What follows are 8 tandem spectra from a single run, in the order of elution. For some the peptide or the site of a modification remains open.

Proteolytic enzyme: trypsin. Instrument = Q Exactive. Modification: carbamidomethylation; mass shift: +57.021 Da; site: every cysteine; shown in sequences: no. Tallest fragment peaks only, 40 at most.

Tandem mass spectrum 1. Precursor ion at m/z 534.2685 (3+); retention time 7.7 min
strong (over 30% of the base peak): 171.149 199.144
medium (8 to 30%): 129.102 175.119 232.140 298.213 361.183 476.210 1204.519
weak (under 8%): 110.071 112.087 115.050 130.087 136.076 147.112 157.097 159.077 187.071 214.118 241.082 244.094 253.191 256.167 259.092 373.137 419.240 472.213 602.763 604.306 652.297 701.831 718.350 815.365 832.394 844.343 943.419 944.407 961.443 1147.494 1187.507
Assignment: unassigned
Measured neutral mass: 1599.784 Da

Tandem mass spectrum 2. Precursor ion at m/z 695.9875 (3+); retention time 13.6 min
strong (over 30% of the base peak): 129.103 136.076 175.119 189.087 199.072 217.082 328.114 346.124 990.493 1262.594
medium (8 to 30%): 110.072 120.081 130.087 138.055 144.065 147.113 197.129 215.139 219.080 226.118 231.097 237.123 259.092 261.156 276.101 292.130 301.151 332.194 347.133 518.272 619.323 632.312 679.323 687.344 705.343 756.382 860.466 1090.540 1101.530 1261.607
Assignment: DTEIAM(ox)GAYQPHHTWANK, very high
Mods: oxidation on M6; Elemental formula: C91H132N26O29S; Bond coverage: 10 of 17; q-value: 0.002; Measured neutral mass: 2084.941 Da
Fragment matches: {"immonium H": 110.072, "y1-H2O": 129.103, "y1-NH3": 130.087, "immonium Y": 136.076, "y1": 147.113, "a2": 189.087, "b2-H2O": 199.072, "b2": 217.082, "internal-AM(ox)": 219.080, "internal-QP": 226.118, "internal-TE": 231.097, "y2": 261.156, "internal-AM(ox)G": 276.101, "internal-YQ": 292.130, "b3-H2O": 328.114, "y3": 332.194, "b3": 346.124, "y4": 518.272, "y5": 619.323, "y10-H2O++": 632.312, "y12++": 705.343, "y6": 756.382, "y8": 990.493, "y9-NH3": 1101.530}

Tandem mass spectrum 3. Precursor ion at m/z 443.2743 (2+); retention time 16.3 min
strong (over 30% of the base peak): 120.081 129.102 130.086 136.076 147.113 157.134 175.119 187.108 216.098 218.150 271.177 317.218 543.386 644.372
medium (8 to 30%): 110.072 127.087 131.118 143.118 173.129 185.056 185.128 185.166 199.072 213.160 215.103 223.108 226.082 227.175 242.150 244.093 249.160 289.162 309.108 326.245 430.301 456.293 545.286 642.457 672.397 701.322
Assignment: NEVILVAK, moderate; else NEVLLVAK, very low
Measured neutral mass: 884.534 Da
Fragment matches (first sequence): {"y1-H2O": 129.102, "y1-NH3": 130.086, "y1": 147.113, "a2": 216.098, "y2": 218.150, "b2-H2O": 226.082, "b2": 244.093, "y3": 317.218, "internal-VIL": 326.245, "y4": 430.301, "y5": 543.386, "y6": 642.457}

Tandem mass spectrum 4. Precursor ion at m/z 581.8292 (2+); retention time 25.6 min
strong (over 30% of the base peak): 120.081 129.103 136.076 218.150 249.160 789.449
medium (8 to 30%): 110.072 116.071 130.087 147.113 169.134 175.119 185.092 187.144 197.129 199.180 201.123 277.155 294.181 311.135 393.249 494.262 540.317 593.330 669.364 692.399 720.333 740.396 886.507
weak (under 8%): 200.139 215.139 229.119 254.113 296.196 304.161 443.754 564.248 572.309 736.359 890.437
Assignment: LYPPVVFEAK, very high
Mods: none; Elemental formula: C58H87N11O14; Bond coverage: 7 of 9; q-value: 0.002; Measured neutral mass: 1161.644 Da
Fragment matches: {"immonium F": 120.081, "y1-H2O": 129.103, "y1-NH3": 130.087, "immonium Y": 136.076, "y1": 147.113, "internal-PV-CO": 169.134, "internal-PV": 197.129, "y2-H2O": 200.139, "y2-NH3": 201.123, "y2": 218.150, "a2": 249.160, "b2": 277.155, "internal-PPV": 294.181, "internal-PVV": 296.196, "internal-PPVV": 393.249, "y8++": 443.754, "y4": 494.262, "internal-PPVVF": 540.317, "internal-PVVFE": 572.309, "y5": 593.330, "internal-PPVVFE": 669.364, "y6": 692.399, "y7": 789.449, "y8": 886.507}

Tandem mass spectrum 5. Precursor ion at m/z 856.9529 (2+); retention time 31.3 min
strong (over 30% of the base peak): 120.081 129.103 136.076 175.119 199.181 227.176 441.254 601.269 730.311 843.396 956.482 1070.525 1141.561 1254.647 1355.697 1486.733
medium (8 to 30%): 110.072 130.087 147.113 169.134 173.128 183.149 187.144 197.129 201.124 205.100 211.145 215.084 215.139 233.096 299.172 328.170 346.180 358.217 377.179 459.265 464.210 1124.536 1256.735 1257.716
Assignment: no confident match
Measured neutral mass: 1711.891 Da

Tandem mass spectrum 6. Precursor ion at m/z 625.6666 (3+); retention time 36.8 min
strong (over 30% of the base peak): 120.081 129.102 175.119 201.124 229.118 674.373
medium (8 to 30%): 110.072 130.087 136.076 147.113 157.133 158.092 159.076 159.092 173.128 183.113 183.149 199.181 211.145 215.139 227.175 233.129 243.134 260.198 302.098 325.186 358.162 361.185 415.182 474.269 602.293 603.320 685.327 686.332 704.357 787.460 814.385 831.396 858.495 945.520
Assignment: no confident match
Measured neutral mass: 1873.978 Da

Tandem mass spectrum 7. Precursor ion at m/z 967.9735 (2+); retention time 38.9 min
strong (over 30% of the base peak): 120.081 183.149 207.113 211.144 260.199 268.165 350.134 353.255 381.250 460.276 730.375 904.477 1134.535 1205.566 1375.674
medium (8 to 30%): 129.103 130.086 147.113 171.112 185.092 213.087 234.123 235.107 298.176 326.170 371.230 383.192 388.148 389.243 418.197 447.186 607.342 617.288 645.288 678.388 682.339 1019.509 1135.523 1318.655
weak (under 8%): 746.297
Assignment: no confident match
Measured neutral mass: 1933.932 Da

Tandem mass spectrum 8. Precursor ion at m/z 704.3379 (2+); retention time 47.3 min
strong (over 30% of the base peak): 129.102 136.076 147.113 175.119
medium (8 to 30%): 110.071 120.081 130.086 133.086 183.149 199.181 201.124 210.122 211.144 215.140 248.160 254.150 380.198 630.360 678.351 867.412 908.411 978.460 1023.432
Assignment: none found
Measured neutral mass: 1406.661 Da